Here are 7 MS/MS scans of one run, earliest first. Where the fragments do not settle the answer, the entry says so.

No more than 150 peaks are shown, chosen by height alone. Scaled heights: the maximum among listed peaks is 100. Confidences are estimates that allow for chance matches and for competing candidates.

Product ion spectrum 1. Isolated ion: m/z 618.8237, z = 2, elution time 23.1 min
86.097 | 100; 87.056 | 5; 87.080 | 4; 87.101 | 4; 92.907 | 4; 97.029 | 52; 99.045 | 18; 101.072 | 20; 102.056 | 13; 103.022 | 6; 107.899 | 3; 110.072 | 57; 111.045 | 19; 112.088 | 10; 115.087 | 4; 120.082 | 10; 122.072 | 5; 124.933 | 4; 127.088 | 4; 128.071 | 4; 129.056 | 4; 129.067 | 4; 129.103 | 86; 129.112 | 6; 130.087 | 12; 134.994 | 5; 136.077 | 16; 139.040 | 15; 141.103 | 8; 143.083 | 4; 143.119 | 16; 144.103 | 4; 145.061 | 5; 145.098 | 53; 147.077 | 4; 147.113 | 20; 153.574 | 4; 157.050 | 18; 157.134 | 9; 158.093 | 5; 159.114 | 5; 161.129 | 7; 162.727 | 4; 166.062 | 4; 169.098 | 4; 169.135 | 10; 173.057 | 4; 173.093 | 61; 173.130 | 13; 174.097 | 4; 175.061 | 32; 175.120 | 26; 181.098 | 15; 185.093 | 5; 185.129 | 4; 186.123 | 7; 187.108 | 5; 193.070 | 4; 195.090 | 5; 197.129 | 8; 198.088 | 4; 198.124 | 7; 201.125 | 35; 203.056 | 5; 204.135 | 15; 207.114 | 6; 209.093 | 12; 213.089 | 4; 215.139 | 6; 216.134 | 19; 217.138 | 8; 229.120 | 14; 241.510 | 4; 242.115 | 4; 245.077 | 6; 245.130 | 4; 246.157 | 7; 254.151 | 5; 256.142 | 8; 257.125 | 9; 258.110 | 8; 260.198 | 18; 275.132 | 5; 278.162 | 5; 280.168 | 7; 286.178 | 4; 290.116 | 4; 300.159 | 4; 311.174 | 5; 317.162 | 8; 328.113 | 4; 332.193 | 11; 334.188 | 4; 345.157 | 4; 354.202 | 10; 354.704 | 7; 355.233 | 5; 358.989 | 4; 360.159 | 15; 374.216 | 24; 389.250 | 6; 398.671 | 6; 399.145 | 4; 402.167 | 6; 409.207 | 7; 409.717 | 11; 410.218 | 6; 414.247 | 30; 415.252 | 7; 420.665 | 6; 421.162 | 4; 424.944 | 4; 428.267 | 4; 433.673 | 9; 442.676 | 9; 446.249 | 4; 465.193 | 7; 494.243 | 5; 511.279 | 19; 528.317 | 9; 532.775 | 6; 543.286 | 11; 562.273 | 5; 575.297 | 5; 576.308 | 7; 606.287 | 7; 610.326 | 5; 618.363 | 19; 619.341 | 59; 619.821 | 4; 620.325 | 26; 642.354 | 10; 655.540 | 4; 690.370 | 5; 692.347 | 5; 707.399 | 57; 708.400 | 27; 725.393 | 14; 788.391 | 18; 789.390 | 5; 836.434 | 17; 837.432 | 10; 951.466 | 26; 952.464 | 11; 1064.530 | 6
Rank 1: not identified

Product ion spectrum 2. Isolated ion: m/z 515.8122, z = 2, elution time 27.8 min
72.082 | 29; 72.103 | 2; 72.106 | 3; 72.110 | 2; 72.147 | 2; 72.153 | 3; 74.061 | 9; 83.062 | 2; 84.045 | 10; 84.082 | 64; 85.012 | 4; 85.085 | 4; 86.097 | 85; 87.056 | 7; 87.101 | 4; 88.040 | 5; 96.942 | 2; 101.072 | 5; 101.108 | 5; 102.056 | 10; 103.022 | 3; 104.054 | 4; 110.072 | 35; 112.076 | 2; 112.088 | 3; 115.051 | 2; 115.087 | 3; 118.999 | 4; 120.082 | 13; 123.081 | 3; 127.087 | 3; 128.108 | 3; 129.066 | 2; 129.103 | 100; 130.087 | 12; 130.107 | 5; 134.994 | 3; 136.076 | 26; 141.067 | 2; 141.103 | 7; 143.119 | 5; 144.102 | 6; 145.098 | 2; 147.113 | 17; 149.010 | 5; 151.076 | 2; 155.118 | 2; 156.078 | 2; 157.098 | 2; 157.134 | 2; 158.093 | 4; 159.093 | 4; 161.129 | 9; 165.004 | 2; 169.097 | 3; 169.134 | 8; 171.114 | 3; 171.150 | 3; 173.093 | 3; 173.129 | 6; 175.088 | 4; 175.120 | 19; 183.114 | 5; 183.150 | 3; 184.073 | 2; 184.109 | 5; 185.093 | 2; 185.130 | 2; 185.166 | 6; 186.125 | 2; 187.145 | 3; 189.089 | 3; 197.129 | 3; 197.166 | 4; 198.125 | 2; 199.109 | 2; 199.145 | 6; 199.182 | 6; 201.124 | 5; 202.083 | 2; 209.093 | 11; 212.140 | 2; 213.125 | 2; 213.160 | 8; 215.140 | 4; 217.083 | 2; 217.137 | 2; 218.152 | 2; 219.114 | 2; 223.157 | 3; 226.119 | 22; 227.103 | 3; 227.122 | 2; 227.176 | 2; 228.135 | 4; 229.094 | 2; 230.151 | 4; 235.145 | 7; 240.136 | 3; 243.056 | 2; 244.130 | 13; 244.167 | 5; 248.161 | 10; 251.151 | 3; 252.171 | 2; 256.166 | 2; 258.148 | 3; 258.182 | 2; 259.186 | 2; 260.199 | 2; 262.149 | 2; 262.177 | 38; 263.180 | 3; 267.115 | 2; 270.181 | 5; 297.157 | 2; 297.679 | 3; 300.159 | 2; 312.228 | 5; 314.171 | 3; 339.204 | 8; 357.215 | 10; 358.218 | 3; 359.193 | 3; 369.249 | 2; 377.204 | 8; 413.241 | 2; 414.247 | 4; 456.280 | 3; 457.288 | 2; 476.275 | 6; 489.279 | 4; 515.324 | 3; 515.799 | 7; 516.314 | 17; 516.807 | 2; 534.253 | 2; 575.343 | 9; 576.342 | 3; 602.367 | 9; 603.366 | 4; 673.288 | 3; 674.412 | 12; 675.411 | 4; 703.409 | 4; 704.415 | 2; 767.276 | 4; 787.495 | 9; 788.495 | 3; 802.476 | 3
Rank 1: unassigned

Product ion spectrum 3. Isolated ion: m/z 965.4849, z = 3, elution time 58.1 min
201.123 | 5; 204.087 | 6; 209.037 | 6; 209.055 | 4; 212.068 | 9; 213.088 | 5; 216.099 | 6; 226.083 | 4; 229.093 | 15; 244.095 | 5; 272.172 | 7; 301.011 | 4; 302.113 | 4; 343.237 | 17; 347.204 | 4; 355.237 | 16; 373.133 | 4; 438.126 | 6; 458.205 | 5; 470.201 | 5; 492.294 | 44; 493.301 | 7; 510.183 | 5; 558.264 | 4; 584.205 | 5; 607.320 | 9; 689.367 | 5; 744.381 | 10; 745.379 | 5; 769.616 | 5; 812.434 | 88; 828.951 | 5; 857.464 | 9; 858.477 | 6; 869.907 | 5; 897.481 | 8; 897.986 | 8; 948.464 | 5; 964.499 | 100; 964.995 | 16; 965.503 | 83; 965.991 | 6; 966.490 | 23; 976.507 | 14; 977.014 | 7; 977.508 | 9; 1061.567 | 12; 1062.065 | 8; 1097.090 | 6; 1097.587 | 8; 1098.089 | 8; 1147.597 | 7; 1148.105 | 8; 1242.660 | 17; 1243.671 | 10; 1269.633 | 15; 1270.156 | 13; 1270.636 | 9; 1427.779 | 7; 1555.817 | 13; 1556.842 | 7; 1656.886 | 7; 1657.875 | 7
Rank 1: NNQDETAAVSAHTGAGKGNTIIHDFGVR(me)
ID confidence: moderate, 80%
Could also be: NNQDETAAVSAHTGAGKGNTIIHD(me)FGVR (very low, 5%)
Explained peaks for the leading candidate: b2-17 at 212.07 | internal NT at 216.10 | b2 at 229.09 | internal QD at 244.10 | y4 at 492.29 | y4 iso1 at 493.30 | b5-17 at 584.21 | y5 at 607.32 | y6 at 744.38 | y6 iso1 at 745.38 | y16^2 at 828.95 | y7 at 857.46 | y17^2 at 897.48 | y17^2 iso1 at 897.99 | y19^2 at 976.51 | y19^2 iso1 at 977.01 | y19^2 iso2 at 977.51 | y21^2 at 1061.57 | y21^2 iso1 at 1062.07 | y22^2 at 1097.09 | y22^2 iso1 at 1097.59 | y22^2 iso2 at 1098.09 | y23^2 at 1147.60 | y23^2 iso1 at 1148.11 | y11 at 1242.66 | y11 iso1 at 1243.67 | y25^2 at 1269.63 | y13 at 1427.78 | y15 at 1555.82 | y16 at 1656.89

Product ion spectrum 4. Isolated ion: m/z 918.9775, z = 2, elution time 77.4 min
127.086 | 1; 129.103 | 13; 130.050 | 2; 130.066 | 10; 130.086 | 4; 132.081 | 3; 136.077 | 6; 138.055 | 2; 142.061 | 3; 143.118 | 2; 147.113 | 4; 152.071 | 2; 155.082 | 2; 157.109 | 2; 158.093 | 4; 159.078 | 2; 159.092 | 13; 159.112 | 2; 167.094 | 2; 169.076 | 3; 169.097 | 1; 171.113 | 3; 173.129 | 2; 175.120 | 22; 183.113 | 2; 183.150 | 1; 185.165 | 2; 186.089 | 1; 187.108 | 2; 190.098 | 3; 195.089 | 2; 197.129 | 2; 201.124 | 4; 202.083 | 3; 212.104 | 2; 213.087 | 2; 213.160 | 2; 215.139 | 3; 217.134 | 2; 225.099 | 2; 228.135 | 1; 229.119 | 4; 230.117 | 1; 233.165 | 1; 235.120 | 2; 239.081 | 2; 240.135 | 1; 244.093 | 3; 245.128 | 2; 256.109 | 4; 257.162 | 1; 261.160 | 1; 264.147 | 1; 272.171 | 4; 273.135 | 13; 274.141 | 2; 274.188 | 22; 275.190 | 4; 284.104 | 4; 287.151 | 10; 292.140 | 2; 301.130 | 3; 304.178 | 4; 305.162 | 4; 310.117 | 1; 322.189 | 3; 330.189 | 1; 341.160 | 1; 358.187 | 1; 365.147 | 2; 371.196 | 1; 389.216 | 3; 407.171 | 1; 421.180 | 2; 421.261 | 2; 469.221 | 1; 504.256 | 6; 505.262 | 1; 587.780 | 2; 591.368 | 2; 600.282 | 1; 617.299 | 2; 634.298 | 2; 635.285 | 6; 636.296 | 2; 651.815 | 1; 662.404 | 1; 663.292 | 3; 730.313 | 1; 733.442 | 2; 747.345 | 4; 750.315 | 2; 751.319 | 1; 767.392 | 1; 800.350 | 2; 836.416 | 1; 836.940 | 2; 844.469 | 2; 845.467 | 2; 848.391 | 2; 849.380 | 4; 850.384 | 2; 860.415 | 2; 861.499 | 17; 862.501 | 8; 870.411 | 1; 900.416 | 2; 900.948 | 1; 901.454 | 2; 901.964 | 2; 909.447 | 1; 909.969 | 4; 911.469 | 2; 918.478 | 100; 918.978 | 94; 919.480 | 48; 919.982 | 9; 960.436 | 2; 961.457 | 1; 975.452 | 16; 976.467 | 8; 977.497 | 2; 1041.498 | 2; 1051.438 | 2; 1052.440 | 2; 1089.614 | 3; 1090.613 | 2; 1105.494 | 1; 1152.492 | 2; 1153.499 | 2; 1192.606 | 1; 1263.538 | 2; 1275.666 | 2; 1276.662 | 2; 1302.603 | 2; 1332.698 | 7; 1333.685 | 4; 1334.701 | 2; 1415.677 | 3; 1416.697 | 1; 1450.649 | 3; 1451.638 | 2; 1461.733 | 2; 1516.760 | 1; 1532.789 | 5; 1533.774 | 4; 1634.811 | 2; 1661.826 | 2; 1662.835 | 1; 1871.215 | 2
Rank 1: FRAEGGEIDQAAGLVFR via the M+1 peak
ID confidence: very high, 99%
Stretches of unproven order: F1-R2, G6-E7
Explained peaks: y1-18 at 157.11 | y1-17 at 158.09 | y1 at 175.12 | internal EGG at 244.09 | b2-17 at 287.15 | b2 at 304.18 | y2-17 at 305.16 | y2 at 322.19 | b3-17 at 358.19 | y3 at 421.26 | b4 at 504.26 | b4 iso1 at 505.26 | b11^2 at 587.78 | y5 at 591.37 | b6-18 at 600.28 | b13^2 at 651.82 | y6 at 662.40 | b7-17 at 730.31 | y7 at 733.44 | b7 at 747.35 | y16-17^2 at 836.42 | y8-17 at 844.47 | y8-17 iso1 at 845.47 | b8 at 860.42 | y8 at 861.50 | y8 iso1 at 862.50 | parent-17^2 at 909.97 | parent^2 at 918.48 | parent^2 iso1 at 918.98 | parent^2 iso2 at 919.48 | parent^2 iso3 at 919.98 | b9 at 975.45 | y10 at 1089.61 | y10 iso1 at 1090.61 | y12 at 1275.67 | y12 iso1 at 1276.66 | b13 at 1302.60 | y13 at 1332.70 | b14 at 1415.68 | y14 at 1461.73 | y15 at 1532.79 | b16 at 1661.83 | b16 iso1 at 1662.84

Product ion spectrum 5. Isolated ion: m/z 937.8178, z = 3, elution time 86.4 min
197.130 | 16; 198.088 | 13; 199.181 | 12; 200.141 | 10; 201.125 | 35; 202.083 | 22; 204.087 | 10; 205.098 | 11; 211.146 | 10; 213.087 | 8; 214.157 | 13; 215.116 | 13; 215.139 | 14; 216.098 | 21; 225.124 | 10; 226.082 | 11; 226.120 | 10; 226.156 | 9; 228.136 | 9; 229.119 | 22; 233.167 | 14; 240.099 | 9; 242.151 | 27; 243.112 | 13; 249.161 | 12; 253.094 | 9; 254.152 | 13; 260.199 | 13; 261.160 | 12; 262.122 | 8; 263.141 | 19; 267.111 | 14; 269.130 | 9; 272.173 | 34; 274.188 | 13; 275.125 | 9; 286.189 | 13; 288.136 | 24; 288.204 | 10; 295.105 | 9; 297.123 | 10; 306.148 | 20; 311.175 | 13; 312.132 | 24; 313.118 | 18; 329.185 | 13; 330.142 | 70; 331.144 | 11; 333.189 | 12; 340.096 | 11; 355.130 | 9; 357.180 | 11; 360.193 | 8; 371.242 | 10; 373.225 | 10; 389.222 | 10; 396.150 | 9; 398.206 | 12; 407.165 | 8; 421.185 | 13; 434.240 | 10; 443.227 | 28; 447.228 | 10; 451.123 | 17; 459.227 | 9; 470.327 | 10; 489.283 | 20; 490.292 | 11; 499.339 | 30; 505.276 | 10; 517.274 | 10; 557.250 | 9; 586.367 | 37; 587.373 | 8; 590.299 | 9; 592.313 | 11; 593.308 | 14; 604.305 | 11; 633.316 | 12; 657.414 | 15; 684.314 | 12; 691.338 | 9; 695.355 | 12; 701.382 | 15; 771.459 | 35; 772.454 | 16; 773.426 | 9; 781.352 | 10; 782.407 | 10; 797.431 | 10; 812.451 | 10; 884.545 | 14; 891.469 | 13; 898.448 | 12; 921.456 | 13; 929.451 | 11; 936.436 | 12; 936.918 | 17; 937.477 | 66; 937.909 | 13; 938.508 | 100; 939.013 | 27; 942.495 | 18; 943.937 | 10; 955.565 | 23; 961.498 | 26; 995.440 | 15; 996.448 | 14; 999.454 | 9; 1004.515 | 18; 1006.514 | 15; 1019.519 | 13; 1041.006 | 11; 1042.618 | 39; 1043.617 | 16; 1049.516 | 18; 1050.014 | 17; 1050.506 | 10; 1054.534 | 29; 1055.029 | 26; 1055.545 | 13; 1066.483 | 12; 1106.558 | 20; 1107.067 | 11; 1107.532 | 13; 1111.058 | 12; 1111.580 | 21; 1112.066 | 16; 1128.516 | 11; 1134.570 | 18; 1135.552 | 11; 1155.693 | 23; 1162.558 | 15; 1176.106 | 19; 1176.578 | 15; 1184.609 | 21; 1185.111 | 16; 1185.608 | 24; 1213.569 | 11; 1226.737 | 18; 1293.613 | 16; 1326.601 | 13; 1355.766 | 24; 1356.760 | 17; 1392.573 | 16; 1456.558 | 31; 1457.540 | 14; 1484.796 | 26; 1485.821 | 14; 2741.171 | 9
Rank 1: NSQLFIADWNHEEALSALNASPVRK via the M+1 peak
ID confidence: very high, 99%
Protein match: PDZ domain-containing protein (KSMBR1_3243, Q1PUT2)
Protein positions: 349-373
Species: Kuenenia stuttgartiensis
Stretches of unproven order: N1-S2, A7-D8, W9-H11, P22-K25
Explained peaks: b2 at 202.08 | y2-17 at 286.19 | internal SQL-18 at 311.18 | b3-18 at 312.13 | b3-17 at 313.12 | internal SQL at 329.19 | b3 at 330.14 | b3 iso1 at 331.14 | internal QLF at 389.22 | internal HEE at 396.15 | b4 at 443.23 | internal FIAD at 447.23 | y4 at 499.34 | y5 at 586.37 | y5 iso1 at 587.37 | b5 at 590.30 | y6 at 657.41 | y7 at 771.46 | y8 at 884.55 | y9 at 955.57 | y17^2 at 961.50 | y10 at 1042.62 | y10 iso1 at 1043.62 | y19^2 at 1054.53 | y19^2 iso1 at 1055.03 | y20^2 at 1111.06 | y11 at 1155.69 | y21-17^2 at 1176.11 | y21^2 at 1184.61 | y21^2 iso1 at 1185.11 | y21^2 iso2 at 1185.61 | y12 at 1226.74 | b11 at 1326.60 | y13 at 1355.77 | y13 iso1 at 1356.76 | y14 at 1484.80

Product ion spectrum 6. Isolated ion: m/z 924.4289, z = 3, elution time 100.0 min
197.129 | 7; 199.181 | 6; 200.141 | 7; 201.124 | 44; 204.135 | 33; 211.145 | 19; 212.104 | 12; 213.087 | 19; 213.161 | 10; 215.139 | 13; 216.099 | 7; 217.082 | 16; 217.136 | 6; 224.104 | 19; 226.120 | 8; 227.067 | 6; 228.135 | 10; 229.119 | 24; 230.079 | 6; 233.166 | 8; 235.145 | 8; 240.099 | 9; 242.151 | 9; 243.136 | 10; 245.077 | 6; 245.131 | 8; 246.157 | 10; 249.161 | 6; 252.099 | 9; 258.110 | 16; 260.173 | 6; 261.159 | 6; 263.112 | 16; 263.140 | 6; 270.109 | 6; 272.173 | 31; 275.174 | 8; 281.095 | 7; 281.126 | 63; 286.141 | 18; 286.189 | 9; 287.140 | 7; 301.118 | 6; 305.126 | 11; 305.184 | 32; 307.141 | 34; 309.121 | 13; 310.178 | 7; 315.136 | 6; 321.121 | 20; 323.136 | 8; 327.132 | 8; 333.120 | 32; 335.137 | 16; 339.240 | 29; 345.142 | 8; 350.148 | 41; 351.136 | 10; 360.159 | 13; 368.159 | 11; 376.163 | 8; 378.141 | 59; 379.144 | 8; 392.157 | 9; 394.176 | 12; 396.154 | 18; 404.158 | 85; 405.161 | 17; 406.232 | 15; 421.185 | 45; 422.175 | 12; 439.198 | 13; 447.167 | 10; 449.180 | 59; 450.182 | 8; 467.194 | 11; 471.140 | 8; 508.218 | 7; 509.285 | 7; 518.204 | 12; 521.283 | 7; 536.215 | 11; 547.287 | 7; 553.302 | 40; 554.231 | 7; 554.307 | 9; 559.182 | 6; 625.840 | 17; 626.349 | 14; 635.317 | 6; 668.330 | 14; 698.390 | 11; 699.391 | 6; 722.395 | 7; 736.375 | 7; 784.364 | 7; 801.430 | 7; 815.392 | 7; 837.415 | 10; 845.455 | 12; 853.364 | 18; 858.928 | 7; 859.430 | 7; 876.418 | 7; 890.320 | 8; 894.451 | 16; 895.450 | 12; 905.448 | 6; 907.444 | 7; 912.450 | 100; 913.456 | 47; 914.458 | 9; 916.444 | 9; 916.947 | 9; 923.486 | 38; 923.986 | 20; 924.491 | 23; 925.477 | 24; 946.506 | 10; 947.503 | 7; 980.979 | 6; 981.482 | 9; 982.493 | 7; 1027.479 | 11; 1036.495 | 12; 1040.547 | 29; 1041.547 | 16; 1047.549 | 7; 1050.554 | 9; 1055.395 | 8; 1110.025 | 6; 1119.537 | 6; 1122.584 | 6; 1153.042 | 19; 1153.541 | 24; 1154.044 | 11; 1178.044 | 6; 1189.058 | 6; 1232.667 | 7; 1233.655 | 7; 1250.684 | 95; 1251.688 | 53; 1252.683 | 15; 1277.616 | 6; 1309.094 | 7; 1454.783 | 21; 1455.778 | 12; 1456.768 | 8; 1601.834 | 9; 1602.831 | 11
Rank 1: GD(-h2o)GPSASEQEDDFGFPIKPFDFTTGK
ID confidence: moderate, 65%
Could also be: GDGPS(-h2o)ASEQEDDFGFPIKPFDFTTGK (very low, 20%)
Protein match: C-type diheme-containing protein (KsCSTR_49500, Q1PVE1)
Protein positions: 182-207
Species: Kuenenia stuttgartiensis
Explained peaks for the leading candidate: y2 at 204.14 | internal D(-h2o)GP at 252.10 | a4 at 281.13 | y3 at 305.18 | b4 at 309.12 | internal SEQ-18 at 327.13 | internal PIK at 339.24 | internal SEQ at 345.14 | internal PFD at 360.16 | a5 at 368.16 | b5-18 at 378.14 | b5-18 iso1 at 379.14 | b5 at 396.15 | y4 at 406.23 | a6 at 439.20 | b6-18 at 449.18 | b6-18 iso1 at 450.18 | b6 at 467.19 | b7-18 at 536.22 | y5 at 553.30 | b7 at 554.23 | y5 iso1 at 554.31 | y11^2 at 625.84 | y6 at 668.33 | internal PIKPFD at 698.39 | internal PIKPFD iso1 at 699.39 | y14^2 at 801.43 | y7 at 815.39 | y15^2 at 858.93 | y15^2 iso1 at 859.43 | y8-18 at 894.45 | y8-18 iso1 at 895.45 | y16-18^2 at 907.44 | y8 at 912.45 | y8 iso1 at 913.46 | y8 iso2 at 914.46 | y16^2 at 916.44 | y16^2 iso1 at 916.95 | y17^2 at 980.98 | y17^2 iso1 at 981.48 | y18-17^2 at 1036.50 | y9 at 1040.55 | y9 iso1 at 1041.55 | b11 at 1055.40 | y20^2 at 1153.04 | y20^2 iso1 at 1153.54 | y20^2 iso2 at 1154.04 | y11-18 at 1232.67 | y11-17 at 1233.66 | y11 at 1250.68 | y11 iso1 at 1251.69 | y11 iso2 at 1252.68 | y13 at 1454.78 | y13 iso1 at 1455.78 | y14 at 1601.83 | y14 iso1 at 1602.83

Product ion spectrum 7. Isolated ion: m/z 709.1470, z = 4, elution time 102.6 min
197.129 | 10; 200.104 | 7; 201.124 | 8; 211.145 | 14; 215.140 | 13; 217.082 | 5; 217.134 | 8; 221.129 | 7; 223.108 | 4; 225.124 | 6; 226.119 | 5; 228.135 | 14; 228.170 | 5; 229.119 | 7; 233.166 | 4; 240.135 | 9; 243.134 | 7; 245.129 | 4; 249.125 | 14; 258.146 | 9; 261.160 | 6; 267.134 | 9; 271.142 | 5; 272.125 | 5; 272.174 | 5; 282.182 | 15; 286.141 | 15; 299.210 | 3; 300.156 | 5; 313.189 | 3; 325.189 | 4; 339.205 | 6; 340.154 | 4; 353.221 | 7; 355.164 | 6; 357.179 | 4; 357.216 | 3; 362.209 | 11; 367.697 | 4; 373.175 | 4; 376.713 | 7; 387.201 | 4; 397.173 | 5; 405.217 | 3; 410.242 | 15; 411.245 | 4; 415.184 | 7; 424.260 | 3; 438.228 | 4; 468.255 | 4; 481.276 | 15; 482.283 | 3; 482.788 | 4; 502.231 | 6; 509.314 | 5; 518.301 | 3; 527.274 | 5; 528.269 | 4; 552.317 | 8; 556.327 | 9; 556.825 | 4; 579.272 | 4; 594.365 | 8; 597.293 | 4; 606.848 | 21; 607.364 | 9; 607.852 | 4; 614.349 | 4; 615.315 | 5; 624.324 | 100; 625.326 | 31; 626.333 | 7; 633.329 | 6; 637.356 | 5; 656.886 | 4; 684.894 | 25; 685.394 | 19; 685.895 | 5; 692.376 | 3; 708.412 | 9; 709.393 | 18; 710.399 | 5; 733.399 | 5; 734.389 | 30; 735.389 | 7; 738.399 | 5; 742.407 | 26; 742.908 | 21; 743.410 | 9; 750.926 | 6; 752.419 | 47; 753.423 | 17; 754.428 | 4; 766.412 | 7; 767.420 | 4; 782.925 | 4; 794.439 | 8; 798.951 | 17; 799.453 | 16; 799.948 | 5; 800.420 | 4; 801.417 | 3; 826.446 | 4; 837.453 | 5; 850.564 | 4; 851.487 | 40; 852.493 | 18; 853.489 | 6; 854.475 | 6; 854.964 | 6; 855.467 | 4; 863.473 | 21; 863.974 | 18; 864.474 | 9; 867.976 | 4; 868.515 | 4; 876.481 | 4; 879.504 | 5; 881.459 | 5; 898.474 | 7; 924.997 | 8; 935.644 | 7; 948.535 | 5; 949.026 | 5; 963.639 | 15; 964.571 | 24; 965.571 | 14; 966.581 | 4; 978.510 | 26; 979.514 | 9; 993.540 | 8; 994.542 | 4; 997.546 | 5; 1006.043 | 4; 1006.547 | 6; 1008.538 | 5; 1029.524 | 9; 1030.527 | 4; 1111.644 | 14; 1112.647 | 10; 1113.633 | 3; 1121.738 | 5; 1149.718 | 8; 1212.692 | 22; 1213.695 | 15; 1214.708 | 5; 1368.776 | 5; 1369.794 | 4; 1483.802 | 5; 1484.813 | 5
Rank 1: GVAPLAQALDGIEIDGVTFLVKPGTGHR via the M+2 peak
ID confidence: very high, 99%
Protein match: 2,3-bisphosphoglycerate-independent phosphoglycerate mutase 1 (apgM1, Q1Q1J1)
Protein positions: 119-146
Species: Kuenenia stuttgartiensis
Stretches of unproven order: G1-A3, L5-A6, Q7-L9, D10-G11, G16-V17, G24-R28
Explained peaks: internal AQ at 200.10 | internal VT at 201.12 | internal PL at 211.15 | internal IE-28 at 215.14 | internal TF-28 at 221.13 | internal IE-18 at 225.12 | b3 at 228.14 | internal VK at 228.17 | internal LD at 229.12 | internal FL-28 at 233.17 | internal GVT-18 at 240.14 | internal IE at 243.13 | internal TF at 249.13 | internal GVT at 258.15 | internal FL at 261.16 | internal AQA at 271.14 | internal DGV at 272.13 | internal APL at 282.18 | internal LDG at 286.14 | internal ALD at 300.16 | internal LAQ at 313.19 | b4 at 325.19 | internal APLA at 353.22 | internal ALDG at 357.18 | internal TFL at 362.21 | internal DGVT at 373.18 | y7^2 at 376.71 | internal GVTF at 405.22 | internal PLAQ at 410.24 | internal PLAQ iso1 at 411.25 | internal DGIE at 415.18 | internal PLAQA at 481.28 | internal PLAQA iso1 at 482.28 | y9^2 at 482.79 | b6 at 509.31 | y5 at 527.27 | y10^2 at 556.33 | y10^2 iso1 at 556.83 | internal PLAQAL at 594.37 | y11^2 at 606.85 | y6 at 624.32 | y6 iso1 at 625.33 | y6 iso2 at 626.33 | y13^2 at 684.89 | y13^2 iso1 at 685.39 | y13^2 iso2 at 685.90 | y14-18^2 at 733.40 | y14^2 at 742.41 | y14^2 iso1 at 742.91 | y14^2 iso2 at 743.41 | y7 at 752.42 | y7 iso1 at 753.42 | y7 iso2 at 754.43 | y15^2 at 798.95 | y15^2 iso1 at 799.45 | y15^2 iso2 at 799.95 | y8 at 851.49 | y8 iso1 at 852.49 | y8 iso2 at 853.49 | y16-18^2 at 854.48 | y16-17^2 at 854.96 | y16-17^2 iso1 at 855.47 | y16^2 at 863.47 | y16^2 iso1 at 863.97 | y16^2 iso2 at 864.47 | y9 at 964.57 | y9 iso1 at 965.57 | y9 iso2 at 966.58 | b11 at 993.54 | b11 iso1 at 994.54 | y19^2 at 1006.04 | y19^2 iso1 at 1006.55 | y10 at 1111.64 | y10 iso1 at 1112.65 | y11 at 1212.69 | y11 iso1 at 1213.70 | y11 iso2 at 1214.71 | y13 at 1368.78 | y14 at 1483.80 | y14 iso1 at 1484.81

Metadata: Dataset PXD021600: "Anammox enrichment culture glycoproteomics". The study's record names Candidatus Kuenenia stuttgartensis and Candidatus Brocadia sapporoensis. The study characterises the surface-layer protein glycosylation of anammox bacteria, mainly Ca. Kuenenia stuttgartiensis, using a new untargeted glycoproteomics approach that bins glycan masses from high-resolution shotgun proteomics data. Enrichment culture biomass and a gel-isolated putative surface-layer protein of Ca. Brocadia sapporoensis were analysed. Bead-beating lysis, TCA precipitation, reduction/alkylation, trypsin digestion, HLB desalting, optional ZIC glycopeptide enrichment or in-gel digestion; nanoLC C18 on Q Exactive Plus, DDA top10 (MS2 17K or 140K resolution). The sample: material: enrichment culture biomass. Peptides were generated by digestion with trypsin. How were the ions fragmented? By HCD.